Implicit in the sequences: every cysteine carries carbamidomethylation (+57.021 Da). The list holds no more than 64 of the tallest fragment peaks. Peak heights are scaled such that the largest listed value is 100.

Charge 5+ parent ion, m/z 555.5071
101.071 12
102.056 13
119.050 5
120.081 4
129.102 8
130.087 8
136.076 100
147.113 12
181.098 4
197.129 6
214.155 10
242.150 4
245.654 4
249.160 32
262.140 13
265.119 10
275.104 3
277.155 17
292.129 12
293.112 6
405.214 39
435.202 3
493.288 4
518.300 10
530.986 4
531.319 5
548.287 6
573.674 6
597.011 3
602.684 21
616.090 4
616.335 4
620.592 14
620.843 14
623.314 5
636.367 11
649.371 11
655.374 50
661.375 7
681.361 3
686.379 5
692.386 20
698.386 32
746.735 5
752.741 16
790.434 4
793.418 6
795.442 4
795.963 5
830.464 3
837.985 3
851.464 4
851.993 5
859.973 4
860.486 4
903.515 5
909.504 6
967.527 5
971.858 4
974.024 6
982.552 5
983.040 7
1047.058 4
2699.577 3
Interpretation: IYQIYEGTSQIQRLIVAREHIDK 0.99
Elemental formula: C124H201N35O37 | Precursor mass error: +2.5 ppm | Matched intensity: 72% | Bond coverage: 13 of 22 | Source protein: Medium-chain specific acyl-CoA dehydrogenase, mitochondrial (ACADM, P11310) | Measured neutral mass: 2772.499 Da
Marked peaks: 147.113 = y1 | 262.140 = y2 | 967.527 = y8 | 493.288 = y12³⁺ | 530.986 = y13³⁺ | 573.674 = y14³⁺ | 903.515 = y15²⁺ | 602.684 = y15³⁺ | 636.367 = y16³⁺ | 982.552 = y17²⁺ | 655.374 = y17³⁺ | 698.386 = y18³⁺ | 752.741 = y19³⁺ | 790.434 = y20³⁺ | 277.155 = b2 | 405.214 = b3 | 518.300 = b4 | 681.361 = b5 | 129.102 = y1-H2O | 130.087 = y1-NH3 | 623.314 = y5-H2O | 249.160 = a2 | 214.155 = internal QI-CO | 242.150 = internal QI | 265.119 = internal YE-CO | 275.104 = internal YE-H2O | 292.129 = internal YQ | 293.112 = internal YE | 101.071 = imm(Q) | 102.056 = imm(E) | 136.076 = imm(Y) | 531.319 = y13³⁺ M+1

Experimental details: Organism of origin: Homo sapiens. The sample: method: Q Exactive, LC-MS/MS. Proteolysis: trypsin. Peptides were fragmented with HCD.